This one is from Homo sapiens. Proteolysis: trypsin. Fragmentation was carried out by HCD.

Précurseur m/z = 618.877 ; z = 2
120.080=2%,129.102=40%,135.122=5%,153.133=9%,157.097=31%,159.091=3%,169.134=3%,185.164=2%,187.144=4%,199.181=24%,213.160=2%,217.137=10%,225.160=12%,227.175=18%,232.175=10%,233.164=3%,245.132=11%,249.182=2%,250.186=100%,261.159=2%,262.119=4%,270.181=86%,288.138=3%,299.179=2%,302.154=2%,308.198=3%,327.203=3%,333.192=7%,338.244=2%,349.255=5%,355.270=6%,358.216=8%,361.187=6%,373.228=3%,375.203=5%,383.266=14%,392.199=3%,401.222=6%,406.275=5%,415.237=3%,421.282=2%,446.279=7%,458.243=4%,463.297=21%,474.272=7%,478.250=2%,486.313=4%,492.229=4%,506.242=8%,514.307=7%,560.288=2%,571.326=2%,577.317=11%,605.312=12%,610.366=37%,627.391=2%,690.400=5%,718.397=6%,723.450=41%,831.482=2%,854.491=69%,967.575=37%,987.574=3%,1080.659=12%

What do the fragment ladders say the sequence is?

The precursor, m/z 618.877 with charge state 2+, has neutral mass 1235.739 Da.

y series (read from the C-terminus; start 19.018, water plus a proton):
y1 153.133: +134.115 = K(+6.02)
y2 250.186: +97.053 = P
y3 349.255: +99.069 = V
y4 406.275: +57.020 = G
y5 463.297: +57.022 = G
y6 610.366: +147.069 = F
y7 723.450: +113.084 = L/I
y8 854.491: +131.041 = M
y9 967.575: +113.084 = L/I
y10 1080.659: +113.084 = L/I
From the last y ion to the whole peptide (MH+): 156.09 = tentatively R, or G + V, order unknown

b ions: N-terminus first, starting mass one proton (1.007):
b? 157.097: +156.090 = tentatively R, or G + V, order unknown
b? 270.181: +113.084 = L/I
b? 383.266: +113.085 = L/I
b? 514.307: +131.041 = M
b? 627.391: +113.084 = L/I
b? 831.482: +204.091 = tentatively F + G, order unknown
b? 987.574: +156.092 = tentatively R, or G + V, order unknown
Subtracting water and the last b ion from MH+: 231.16 = an open gap

So far the sequence reads [156.090]LLMLFGGVPK[Label:13C(6)], with masses in place of the unread parts. L = Leu or Ile.

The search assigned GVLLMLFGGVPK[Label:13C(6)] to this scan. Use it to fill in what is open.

156.090 Da is GV, whose residues add up to 156.090.
Peptide mass: 1235.741 Da (calculated).

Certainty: 0.99
Fragment assignments: 250.19 [y2]; 270.18 [b3]; 854.49 [y8]; 723.45 [y7]; 129.10 [a2]; 967.58 [y9]; 610.37 [y6]; 157.10 [b2]; 199.18 [LL-28 internal]; 463.30 [y5]; 227.18 [LL internal]; 383.27 [b4]; 1080.66 [y10]; 245.13 [LM internal]; 217.14 [LM-28 internal]; 232.18 [y2-18]; 153.13 [y1]; 358.22 [LLM internal]; 514.31 [b5]; 355.27 [a4]; 361.19 [FGGV internal]; 349.26 [y3]; 406.28 [y4]; 135.12 [y1-18]; 375.20 [LFGG internal]; 486.31 [a5]; 262.12 [FGG internal]; 987.57 [b10]; 233.16 [LF-28 internal]; 392.20 [MLF internal]; 261.16 [LF internal]; 831.48 [b8]; 627.39 [b6]; 120.08 [imm F]; 185.16 [VL-28 internal]; 213.16 [VL internal]